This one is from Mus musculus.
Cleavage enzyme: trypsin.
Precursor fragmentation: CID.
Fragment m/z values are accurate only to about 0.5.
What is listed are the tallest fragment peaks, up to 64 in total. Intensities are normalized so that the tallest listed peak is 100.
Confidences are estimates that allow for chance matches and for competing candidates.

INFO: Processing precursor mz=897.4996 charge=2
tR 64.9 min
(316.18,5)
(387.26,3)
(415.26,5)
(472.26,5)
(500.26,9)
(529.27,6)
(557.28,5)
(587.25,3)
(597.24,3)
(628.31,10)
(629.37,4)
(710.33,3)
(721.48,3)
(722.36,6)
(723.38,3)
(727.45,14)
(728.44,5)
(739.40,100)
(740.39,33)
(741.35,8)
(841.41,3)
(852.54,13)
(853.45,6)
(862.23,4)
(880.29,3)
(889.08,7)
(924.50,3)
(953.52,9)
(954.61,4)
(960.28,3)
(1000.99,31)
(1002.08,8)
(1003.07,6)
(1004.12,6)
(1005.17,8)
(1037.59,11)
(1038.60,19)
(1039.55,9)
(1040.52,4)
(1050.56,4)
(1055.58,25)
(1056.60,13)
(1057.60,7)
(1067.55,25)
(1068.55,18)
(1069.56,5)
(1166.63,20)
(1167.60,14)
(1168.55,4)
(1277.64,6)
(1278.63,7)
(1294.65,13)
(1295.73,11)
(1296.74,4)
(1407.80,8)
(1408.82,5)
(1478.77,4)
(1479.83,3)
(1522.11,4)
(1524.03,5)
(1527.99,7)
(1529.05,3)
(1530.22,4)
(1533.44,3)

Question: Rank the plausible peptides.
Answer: APFALQVNTLPLNFDK[Label:13C(6)]
Confidence in the match: 99%

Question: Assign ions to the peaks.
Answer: b3 316.18, b4 387.26, y3 415.26, a5 472.26, b5 500.26, y4 529.27, b6 628.31, b6 iso1 629.37, b7-NH3 710.33, y6-H2O 721.48, y6-NH3 722.36, y6-NH3 iso1 723.38, b7 727.45, b7 iso1 728.44, y6 739.40, y6 iso1 740.39, b8 841.41, y7 852.54, y7 iso1 853.45, b9-H2O 924.50, y8 953.52, y8 iso1 954.61, b10-H2O 1037.59, b10-NH3 1038.60, b10-NH3 iso1 1039.55, y9-NH3 1050.56, b10 1055.58, b10 iso1 1056.60, y9 1067.55, y9 iso1 1068.55, y10 1166.63, y10 iso1 1167.60, y11-NH3 1277.64, y11 1294.65, y11 iso1 1295.73, y12 1407.80, y12 iso1 1408.82, y13 1478.77, y13 iso1 1479.83

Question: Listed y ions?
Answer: y3, y4, y6, y7, y8, y9, y10, y11, y12 and y13.

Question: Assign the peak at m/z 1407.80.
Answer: m/z 1407.80 is assigned as y12, that is, the last 12 residues (LQVNTLPLNFDK), charge 1+.